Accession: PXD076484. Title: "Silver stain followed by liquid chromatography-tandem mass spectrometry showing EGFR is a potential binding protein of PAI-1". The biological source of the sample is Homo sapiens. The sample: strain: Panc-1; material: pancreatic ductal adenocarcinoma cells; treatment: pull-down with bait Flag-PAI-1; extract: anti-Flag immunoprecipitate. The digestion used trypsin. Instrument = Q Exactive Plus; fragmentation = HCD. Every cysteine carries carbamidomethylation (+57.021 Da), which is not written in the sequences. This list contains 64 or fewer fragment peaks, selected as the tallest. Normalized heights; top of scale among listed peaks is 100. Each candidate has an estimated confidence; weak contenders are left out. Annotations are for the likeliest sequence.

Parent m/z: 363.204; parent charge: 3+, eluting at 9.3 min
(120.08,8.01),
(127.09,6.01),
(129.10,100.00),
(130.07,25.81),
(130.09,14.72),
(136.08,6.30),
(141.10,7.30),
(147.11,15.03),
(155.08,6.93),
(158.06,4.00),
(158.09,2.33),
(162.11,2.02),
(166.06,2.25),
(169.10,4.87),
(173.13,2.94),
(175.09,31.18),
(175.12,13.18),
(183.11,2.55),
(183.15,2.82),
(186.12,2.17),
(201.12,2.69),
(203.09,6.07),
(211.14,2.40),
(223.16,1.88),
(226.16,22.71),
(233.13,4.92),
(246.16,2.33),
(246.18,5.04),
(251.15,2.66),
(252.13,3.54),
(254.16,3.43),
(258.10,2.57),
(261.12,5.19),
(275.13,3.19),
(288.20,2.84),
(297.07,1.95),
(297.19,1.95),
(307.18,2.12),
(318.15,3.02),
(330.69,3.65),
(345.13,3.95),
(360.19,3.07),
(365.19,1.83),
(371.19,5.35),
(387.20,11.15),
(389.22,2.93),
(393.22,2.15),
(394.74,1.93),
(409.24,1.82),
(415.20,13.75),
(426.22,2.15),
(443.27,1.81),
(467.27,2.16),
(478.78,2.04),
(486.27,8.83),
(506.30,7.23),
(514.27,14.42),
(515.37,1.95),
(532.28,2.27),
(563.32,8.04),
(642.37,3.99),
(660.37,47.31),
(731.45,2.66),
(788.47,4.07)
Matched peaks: y(1)-H2O (129.10), y(1)-NH3 (130.09), immonium Y (136.08), y(1) (147.11), a(2) (175.09), b(2) (203.09), y(2) (246.18), PGP internal (252.13), APK internal (297.19), GPY internal (318.15), y(6)²⁺ (330.69), y(7)²⁺ (394.74), y(3) (409.24), PGPY internal (415.20), y(8)²⁺ (443.27), y(9)²⁺ (478.78), y(4) (506.30), PGPYV internal (514.27), y(5) (563.32), y(6) (660.37), y(7) (788.47)
Interpretation: MAPKPGPYVK
Conf.: 99%
Molecular formula: C51H82N12O12S
Theoretical neutral mass: 1086.5896 Da
Backbone bonds with an ion: 9 of 9
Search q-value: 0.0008
Observed mass: 1086.590 Da
Specificity: one end was not made by the enzyme
Order taken from the database: none